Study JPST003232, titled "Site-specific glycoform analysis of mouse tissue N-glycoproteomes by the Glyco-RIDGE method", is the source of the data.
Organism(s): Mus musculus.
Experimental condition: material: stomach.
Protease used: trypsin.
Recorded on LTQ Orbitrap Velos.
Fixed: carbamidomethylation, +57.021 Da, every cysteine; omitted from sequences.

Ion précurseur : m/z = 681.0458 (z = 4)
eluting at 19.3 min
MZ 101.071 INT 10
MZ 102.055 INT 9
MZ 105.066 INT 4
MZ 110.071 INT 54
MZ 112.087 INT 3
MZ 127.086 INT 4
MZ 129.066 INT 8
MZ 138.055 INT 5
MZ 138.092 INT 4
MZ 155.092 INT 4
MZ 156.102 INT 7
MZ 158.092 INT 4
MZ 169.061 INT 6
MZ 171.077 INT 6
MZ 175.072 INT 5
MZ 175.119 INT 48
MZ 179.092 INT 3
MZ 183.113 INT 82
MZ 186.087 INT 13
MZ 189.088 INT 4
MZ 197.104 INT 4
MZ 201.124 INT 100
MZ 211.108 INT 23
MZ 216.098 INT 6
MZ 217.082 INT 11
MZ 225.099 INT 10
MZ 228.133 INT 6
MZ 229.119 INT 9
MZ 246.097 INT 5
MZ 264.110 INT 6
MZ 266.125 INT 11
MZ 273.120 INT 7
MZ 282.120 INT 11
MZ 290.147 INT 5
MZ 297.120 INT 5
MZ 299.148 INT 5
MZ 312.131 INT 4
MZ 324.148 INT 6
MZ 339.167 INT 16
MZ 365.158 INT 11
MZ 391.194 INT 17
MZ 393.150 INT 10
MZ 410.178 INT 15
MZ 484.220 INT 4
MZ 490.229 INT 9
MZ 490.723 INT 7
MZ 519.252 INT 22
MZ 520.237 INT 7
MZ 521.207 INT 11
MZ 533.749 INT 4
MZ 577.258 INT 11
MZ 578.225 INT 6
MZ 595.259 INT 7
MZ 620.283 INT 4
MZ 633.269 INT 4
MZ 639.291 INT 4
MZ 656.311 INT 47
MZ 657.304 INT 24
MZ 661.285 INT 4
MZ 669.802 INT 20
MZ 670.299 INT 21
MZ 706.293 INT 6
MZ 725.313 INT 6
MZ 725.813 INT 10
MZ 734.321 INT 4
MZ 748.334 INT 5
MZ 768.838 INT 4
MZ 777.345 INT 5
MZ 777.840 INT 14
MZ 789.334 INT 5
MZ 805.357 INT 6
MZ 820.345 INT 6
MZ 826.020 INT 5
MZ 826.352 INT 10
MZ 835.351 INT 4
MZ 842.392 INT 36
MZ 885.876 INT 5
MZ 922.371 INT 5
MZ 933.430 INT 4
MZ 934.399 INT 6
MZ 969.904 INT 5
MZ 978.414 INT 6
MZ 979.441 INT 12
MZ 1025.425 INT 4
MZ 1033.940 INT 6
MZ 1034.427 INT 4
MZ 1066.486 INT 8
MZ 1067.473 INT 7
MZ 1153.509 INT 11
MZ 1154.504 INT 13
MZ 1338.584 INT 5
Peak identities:
- 101.071: immonium Q
- 102.055: a1
- 110.071: immonium H
- 112.087: immonium R-NH3
- 158.092: y1-NH3
- 175.072: internal SS
- 175.119: y1
- 186.087: internal QG
- 189.088: internal TD-CO
- 197.104: internal SH-CO
- 201.124: a2
- 211.108: b2-H2O
- 216.098: internal QS
- 217.082: internal TD
- 225.099: internal SH
- 228.133: internal VQ
- 229.119: b2
- 264.110: internal GSH-H2O
- 266.125: internal HQ
- 273.120: y2-NH3
- 282.120: internal GSH
- 290.147: y2
- 312.131: internal SSH
- 324.148: internal HW
- 339.167: b3-H2O
- 391.194: y3
- 410.178: internal QGSH
- 490.229: y7++
- 519.252: y4
- 533.749: y8++
- 577.258: y9++
- 620.283: b6-H2O
- 639.291: y5-NH3
- 656.311: y5
- 661.285: y11-NH3++
- 669.802: y11++
- 670.299: y11++ iso1
- 725.313: y12-H2O++
- 725.813: y12-NH3++
- 734.321: y12++
- 748.334: b7-H2O
- 768.838: y13-H2O++
- 777.840: y13++
- 805.357: b8-H2O
- 826.352: y14-H2O++
- 835.351: y14++
- 842.392: y6
- 885.876: y15++
- 933.430: b9-H2O
- 934.399: b9-NH3
- 969.904: y17-NH3++
- 978.414: y17++
- 979.441: y7
- 1033.940: y18-NH3++
- 1066.486: y8
- 1153.509: y9
- 1154.504: y20++
- 1338.584: y11
Interpretation: EVQGSHQGQTDSQ(+0.98)GQSSHWHQTDR (confidence 0.90) or EVQGSHQGQTDSQGQ(+0.98)SSHWHQTDR (confidence 0.10)
Modifications: deamidation on Q13
Theoretical neutral mass: 2720.1560 Da
Precursor error: -0.7 ppm
Backbone bonds with an ion: 17 of 23
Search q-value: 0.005
Species: Mus musculus
Precursor neutral mass: 2720.154 Da
Order not fixed by the main ion series: E1-V2, Q3-G4, S5-Q7, G8-Q9, G14-Q15